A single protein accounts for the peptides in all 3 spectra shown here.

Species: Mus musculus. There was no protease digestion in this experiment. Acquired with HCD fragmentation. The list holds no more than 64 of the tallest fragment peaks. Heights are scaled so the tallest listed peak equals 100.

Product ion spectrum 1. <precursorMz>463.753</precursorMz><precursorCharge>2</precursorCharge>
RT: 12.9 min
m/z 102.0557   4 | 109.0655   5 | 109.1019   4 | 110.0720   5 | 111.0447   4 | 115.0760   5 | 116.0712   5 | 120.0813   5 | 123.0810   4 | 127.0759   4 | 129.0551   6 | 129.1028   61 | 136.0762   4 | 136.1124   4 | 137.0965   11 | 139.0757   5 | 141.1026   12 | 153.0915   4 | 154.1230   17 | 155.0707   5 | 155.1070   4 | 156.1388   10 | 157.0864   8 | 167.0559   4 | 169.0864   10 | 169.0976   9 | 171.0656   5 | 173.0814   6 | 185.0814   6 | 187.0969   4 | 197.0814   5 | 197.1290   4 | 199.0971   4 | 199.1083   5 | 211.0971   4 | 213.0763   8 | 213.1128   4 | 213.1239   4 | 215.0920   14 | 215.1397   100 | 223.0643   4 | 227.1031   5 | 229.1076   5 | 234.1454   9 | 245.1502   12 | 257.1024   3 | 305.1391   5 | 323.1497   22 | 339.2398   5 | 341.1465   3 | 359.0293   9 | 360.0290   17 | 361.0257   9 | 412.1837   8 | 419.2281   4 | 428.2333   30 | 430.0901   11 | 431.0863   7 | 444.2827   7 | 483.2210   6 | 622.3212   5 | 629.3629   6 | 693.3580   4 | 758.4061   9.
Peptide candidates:
  APENAPLKS	0.99
Peak annotations:
m/z 102.0557   4 [immonium E] | 109.0655   5 [n/a] | 109.1019   4 [n/a] | 110.0720   5 [n/a] | 111.0447   4 [n/a] | 115.0760   5 [n/a] | 116.0712   5 [n/a] | 120.0813   5 [n/a] | 123.0810   4 [n/a] | 127.0759   4 [n/a] | 129.0551   6 [n/a] | 129.1028   61 [n/a] | 136.0762   4 [n/a] | 136.1124   4 [n/a] | 137.0965   11 [n/a] | 139.0757   5 [n/a] | 141.1026   12 [a2+] | 153.0915   4 [n/a] | 154.1230   17 [n/a] | 155.0707   5 [n/a] | 155.1070   4 [n/a] | 156.1388   10 [n/a] | 157.0864   8 [n/a] | 167.0559   4 [n/a] | 169.0864   10 [n/a] | 169.0976   9 [b2+] | 171.0656   5 [n/a] | 173.0814   6 [n/a] | 185.0814   6 [n/a] | 187.0969   4 [n/a] | 197.0814   5 [n/a] | 197.1290   4 [n/a] | 199.0971   4 [n/a] | 199.1083   5 [n/a] | 211.0971   4 [n/a] | 213.0763   8 [n/a] | 213.1128   4 [n/a] | 213.1239   4 [n/a] | 215.0920   14 [n/a] | 215.1397   100 [n/a] | 223.0643   4 [n/a] | 227.1031   5 [n/a] | 229.1076   5 [n/a] | 234.1454   9 [y2+] | 245.1502   12 [n/a] | 257.1024   3 [n/a] | 305.1391   5 [n/a] | 323.1497   22 [n/a] | 339.2398   5 [n/a] | 341.1465   3 [n/a] | 359.0293   9 [n/a] | 360.0290   17 [n/a] | 361.0257   9 [n/a] | 412.1837   8 [b4+] | 419.2281   4 [y8-H2O++] | 428.2333   30 [y8++] | 430.0901   11 [n/a] | 431.0863   7 [n/a] | 444.2827   7 [y4+] | 483.2210   6 [b5+] | 622.3212   5 [n/a] | 629.3629   6 [y6+] | 693.3580   4 [b7+] | 758.4061   9 [y7+].

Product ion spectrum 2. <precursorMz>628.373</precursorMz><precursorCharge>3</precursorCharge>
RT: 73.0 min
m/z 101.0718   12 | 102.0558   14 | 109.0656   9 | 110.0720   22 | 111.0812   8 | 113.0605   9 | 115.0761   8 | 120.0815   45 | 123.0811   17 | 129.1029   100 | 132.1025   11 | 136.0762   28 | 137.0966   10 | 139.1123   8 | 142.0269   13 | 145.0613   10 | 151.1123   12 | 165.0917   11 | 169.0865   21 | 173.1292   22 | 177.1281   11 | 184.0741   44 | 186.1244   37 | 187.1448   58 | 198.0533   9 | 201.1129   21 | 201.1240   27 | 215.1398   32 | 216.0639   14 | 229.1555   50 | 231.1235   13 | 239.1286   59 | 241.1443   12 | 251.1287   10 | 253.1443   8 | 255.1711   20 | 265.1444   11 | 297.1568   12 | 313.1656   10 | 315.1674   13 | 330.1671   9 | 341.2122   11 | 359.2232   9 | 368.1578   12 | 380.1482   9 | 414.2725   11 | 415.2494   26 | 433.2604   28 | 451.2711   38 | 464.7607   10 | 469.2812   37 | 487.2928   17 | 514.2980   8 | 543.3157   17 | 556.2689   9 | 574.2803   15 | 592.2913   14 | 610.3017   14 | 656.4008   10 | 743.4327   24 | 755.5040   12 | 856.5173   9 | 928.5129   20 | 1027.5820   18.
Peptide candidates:
  TLAEKLGGSAVISLEGKPL	0.99
Peak annotations:
m/z 101.0718   12 [n/a] | 102.0558   14 [immonium E] | 109.0656   9 [n/a] | 110.0720   22 [n/a] | 111.0812   8 [n/a] | 113.0605   9 [n/a] | 115.0761   8 [n/a] | 120.0815   45 [n/a] | 123.0811   17 [n/a] | 129.1029   100 [n/a] | 132.1025   11 [y1+] | 136.0762   28 [n/a] | 137.0966   10 [n/a] | 139.1123   8 [n/a] | 142.0269   13 [n/a] | 145.0613   10 [n/a] | 151.1123   12 [n/a] | 165.0917   11 [n/a] | 169.0865   21 [n/a] | 173.1292   22 [n/a] | 177.1281   11 [n/a] | 184.0741   44 [n/a] | 186.1244   37 [n/a] | 187.1448   58 [a2+] | 198.0533   9 [n/a] | 201.1129   21 [n/a] | 201.1240   27 [n/a] | 215.1398   32 [b2+] | 216.0639   14 [n/a] | 229.1555   50 [y2+] | 231.1235   13 [n/a] | 239.1286   59 [n/a] | 241.1443   12 [n/a] | 251.1287   10 [n/a] | 253.1443   8 [n/a] | 255.1711   20 [n/a] | 265.1444   11 [n/a] | 297.1568   12 [int EGK-H2O] | 313.1656   10 [n/a] | 315.1674   13 [int EGK] | 330.1671   9 [int SLE] | 341.2122   11 [n/a] | 359.2232   9 [n/a] | 368.1578   12 [n/a] | 380.1482   9 [n/a] | 414.2725   11 [y4+] | 415.2494   26 [n/a] | 433.2604   28 [n/a] | 451.2711   38 [n/a] | 464.7607   10 [b10++] | 469.2812   37 [n/a] | 487.2928   17 [n/a] | 514.2980   8 [b11++] | 543.3157   17 [b5+] | 556.2689   9 [n/a] | 574.2803   15 [n/a] | 592.2913   14 [n/a] | 610.3017   14 [n/a] | 656.4008   10 [b6+] | 743.4327   24 [y7+] | 755.5040   12 [n/a] | 856.5173   9 [y8+] | 928.5129   20 [b10+] | 1027.5820   18 [b11+].

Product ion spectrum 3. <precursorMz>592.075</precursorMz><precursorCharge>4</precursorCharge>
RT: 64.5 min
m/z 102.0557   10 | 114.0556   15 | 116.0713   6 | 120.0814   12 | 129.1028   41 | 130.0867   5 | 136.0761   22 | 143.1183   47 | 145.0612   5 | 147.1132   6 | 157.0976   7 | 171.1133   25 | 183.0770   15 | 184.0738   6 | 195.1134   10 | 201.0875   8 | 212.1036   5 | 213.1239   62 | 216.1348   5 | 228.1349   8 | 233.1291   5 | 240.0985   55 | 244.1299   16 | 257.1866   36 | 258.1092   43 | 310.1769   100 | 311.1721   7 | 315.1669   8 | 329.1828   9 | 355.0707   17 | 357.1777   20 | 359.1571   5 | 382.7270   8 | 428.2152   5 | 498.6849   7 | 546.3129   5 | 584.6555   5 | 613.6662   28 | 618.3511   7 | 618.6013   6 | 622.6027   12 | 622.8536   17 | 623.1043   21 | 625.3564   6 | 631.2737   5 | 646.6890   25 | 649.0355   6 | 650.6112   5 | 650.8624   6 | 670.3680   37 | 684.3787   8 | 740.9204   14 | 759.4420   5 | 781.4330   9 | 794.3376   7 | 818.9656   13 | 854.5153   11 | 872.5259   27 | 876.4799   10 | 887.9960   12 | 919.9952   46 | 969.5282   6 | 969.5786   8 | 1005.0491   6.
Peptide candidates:
  (ac)-ASGVAVSDGVIKVFNDM(ox)KVRKS	0.99
Peak annotations:
m/z 102.0557   10 [n/a] | 114.0556   15 [b1+] | 116.0713   6 [n/a] | 120.0814   12 [immonium F] | 129.1028   41 [n/a] | 130.0867   5 [n/a] | 136.0761   22 [n/a] | 143.1183   47 [n/a] | 145.0612   5 [n/a] | 147.1132   6 [n/a] | 157.0976   7 [n/a] | 171.1133   25 [n/a] | 183.0770   15 [b2-H2O+] | 184.0738   6 [n/a] | 195.1134   10 [n/a] | 201.0875   8 [b2+] | 212.1036   5 [n/a] | 213.1239   62 [n/a] | 216.1348   5 [y2-H2O+] | 228.1349   8 [int GVA] | 233.1291   5 [n/a] | 240.0985   55 [b3-H2O+] | 244.1299   16 [int SGV] | 257.1866   36 [n/a] | 258.1092   43 [b3+] | 310.1769   100 [n/a] | 311.1721   7 [n/a] | 315.1669   8 [int SGVA] | 329.1828   9 [a4+] | 355.0707   17 [n/a] | 357.1777   20 [b4+] | 359.1571   5 [int VSDG] | 382.7270   8 [y6++] | 428.2152   5 [b5+] | 498.6849   7 [n/a] | 546.3129   5 [y14+++] | 584.6555   5 [y15+++] | 613.6662   28 [y16+++] | 618.3511   7 [n/a] | 618.6013   6 [n/a] | 622.6027   12 [n/a] | 622.8536   17 [n/a] | 623.1043   21 [n/a] | 625.3564   6 [n/a] | 631.2737   5 [n/a] | 646.6890   25 [y17+++] | 649.0355   6 [n/a] | 650.6112   5 [n/a] | 650.8624   6 [n/a] | 670.3680   37 [y18+++] | 684.3787   8 [y11++] | 740.9204   14 [y12++] | 759.4420   5 [n/a] | 781.4330   9 [n/a] | 794.3376   7 [n/a] | 818.9656   13 [y14++] | 854.5153   11 [n/a] | 872.5259   27 [n/a] | 876.4799   10 [y15++] | 887.9960   12 [y16-CH4SO++] | 919.9952   46 [y16++] | 969.5282   6 [y17++] | 969.5786   8 [n/a] | 1005.0491   6 [y18++].

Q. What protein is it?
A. Cofilin-1 (Cfl1, P18760).

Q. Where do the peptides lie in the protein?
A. ASGVAVSDGVIKVFNDMKVRKS (2-23), APENAPLKS (105-113), TLAEKLGGSAVISLEGKPL (148-166).

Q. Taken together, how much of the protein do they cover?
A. They account for 50 of the protein's 166 residues (30%).